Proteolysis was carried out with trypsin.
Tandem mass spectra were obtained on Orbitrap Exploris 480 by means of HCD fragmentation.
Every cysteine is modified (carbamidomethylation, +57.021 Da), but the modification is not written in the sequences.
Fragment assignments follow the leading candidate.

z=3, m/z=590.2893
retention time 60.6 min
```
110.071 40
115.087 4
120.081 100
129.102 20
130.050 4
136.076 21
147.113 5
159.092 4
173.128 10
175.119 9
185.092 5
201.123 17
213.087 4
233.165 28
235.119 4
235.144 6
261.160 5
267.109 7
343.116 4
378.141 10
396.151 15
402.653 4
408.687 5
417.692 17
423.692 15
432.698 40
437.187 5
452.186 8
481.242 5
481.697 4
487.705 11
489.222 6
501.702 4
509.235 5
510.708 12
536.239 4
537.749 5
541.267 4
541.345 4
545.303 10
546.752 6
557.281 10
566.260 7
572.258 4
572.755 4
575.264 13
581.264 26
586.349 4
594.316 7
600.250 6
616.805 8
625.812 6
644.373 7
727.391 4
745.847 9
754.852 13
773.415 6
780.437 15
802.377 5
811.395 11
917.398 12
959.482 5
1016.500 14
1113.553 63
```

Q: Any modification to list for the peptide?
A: No reportable modification.

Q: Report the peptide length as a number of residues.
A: The peptide has 15 residues.

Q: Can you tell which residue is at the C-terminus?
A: Q, glutamine.

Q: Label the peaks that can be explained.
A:
110.071 → H immonium
120.081 → F immonium
130.050 → y1-NH3
233.165 → a2
235.119 → int HP
261.160 → b2
267.109 → int EH
378.141 → int EEH-H2O
396.151 → int EEH
509.235 → int LEEH
541.267 → y14+++
545.303 → y4
557.281 → y10++
616.805 → y11-H2O++
625.812 → y11++
644.373 → y5
745.847 → y13-H2O++
754.852 → y13++
773.415 → y6
811.395 → y14++
959.482 → y8
1016.500 → y9
1113.553 → y10

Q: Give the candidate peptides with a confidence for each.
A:
1. FLEEHPGGEEVLREQ, secure